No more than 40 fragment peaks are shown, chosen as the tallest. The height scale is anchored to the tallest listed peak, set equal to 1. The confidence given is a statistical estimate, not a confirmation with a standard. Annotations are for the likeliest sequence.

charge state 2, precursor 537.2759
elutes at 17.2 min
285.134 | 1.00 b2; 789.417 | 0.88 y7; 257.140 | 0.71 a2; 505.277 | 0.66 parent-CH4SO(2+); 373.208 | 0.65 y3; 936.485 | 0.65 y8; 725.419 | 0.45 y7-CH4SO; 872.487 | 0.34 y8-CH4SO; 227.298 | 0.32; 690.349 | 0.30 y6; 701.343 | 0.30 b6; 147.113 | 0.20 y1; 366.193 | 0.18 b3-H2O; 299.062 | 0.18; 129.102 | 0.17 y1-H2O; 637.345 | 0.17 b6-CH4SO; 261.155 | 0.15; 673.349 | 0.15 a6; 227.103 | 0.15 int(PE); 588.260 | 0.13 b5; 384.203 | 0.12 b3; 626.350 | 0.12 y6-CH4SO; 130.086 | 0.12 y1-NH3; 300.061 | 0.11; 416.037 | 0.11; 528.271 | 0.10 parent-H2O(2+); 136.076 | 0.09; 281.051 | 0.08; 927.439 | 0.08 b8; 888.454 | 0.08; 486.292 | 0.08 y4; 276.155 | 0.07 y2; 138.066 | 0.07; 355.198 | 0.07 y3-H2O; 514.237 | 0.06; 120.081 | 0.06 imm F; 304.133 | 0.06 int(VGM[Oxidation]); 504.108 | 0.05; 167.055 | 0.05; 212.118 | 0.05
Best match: HFVGM[Oxidation]LPEK
ID confidence: 0.99
Modified residues: oxidation on M5
Molecular formula: C49H76N12O13S
Error: -0.3 ppm
Explained intensity: 85%
Bonds covered: 7 of 8
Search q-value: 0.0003
Taxon: Homo sapiens
Precursor neutral mass: 1072.537 Da
Order not shown by the fragments: G4-M5

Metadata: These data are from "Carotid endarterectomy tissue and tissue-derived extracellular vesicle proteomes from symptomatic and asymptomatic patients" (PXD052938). Biological source: Homo sapiens. Digestion of the proteins employed trypsin. The peptide ions were fragmented by HCD; the mass spectrometer was Orbitrap Exploris 480.